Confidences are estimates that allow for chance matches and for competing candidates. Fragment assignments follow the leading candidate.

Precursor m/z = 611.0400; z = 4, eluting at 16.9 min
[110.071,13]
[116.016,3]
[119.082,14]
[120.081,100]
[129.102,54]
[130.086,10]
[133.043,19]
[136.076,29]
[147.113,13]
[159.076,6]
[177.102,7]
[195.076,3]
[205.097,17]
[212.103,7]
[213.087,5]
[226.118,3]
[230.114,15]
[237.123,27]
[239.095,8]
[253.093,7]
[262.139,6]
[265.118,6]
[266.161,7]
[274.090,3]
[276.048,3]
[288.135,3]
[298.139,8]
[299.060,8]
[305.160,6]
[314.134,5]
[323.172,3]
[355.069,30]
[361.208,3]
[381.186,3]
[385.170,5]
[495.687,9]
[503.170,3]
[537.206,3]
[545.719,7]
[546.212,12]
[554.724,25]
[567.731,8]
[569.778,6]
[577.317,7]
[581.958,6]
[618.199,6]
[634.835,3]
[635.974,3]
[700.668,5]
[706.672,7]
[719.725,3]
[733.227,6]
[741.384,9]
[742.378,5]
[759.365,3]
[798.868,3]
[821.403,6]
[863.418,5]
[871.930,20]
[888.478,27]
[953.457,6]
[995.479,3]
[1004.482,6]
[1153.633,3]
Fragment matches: 147.113 [y1] | 262.139 [y2] | 361.208 [y3] | 888.478 [y8] | 1153.633 [y10] | 577.317 [y10++] | 634.835 [y11++] | 741.384 [y13++] | 821.403 [y14++] | 871.930 [y15++] | 953.457 [y16++] | 635.974 [y16+++] | 205.097 [b2] | 129.102 [y1-H2O] | 130.086 [y1-NH3] | 863.418 [y15-NH3++] | 995.479 [y17-NH3++] | 288.135 [b3-H2O] | 177.102 [a2] | 159.076 [internal GT] | 237.123 [internal TY-CO] | 253.093 [internal DH] | 265.118 [internal TY] | 266.161 [internal HK] | 381.186 [internal DHK] | 110.071 [imm H] | 120.081 [imm F] | 133.043 [imm C(cam)] | 136.076 [imm Y]
Interpretation: FGTQ(deam)TYTC(cam)NVDHKPSNTKVDK
ID confidence: 0.85
Runners-up: FGTQTYTC(cam)NVDHKPSNTKVDK with an M+1 precursor - 0.10
Molecular formula: C104H161N29O37S; Matched intensity: 63%; Backbone bonds with an ion: 11 of 20; Precursor neutral mass: 2440.131 Da; Stretches of unproven order: F1-G2, T3-T5, N9-V10, H12-K13, P14-K18

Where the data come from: Sample source (organism): Homo sapiens. The sample: material: urine; clinical group: healthy; extract: protein fraction (ultrafiltration retentate, digested); fraction: fraction 7-9; method: LC-MS/MS, Q Exactive. Fragmented by HCD.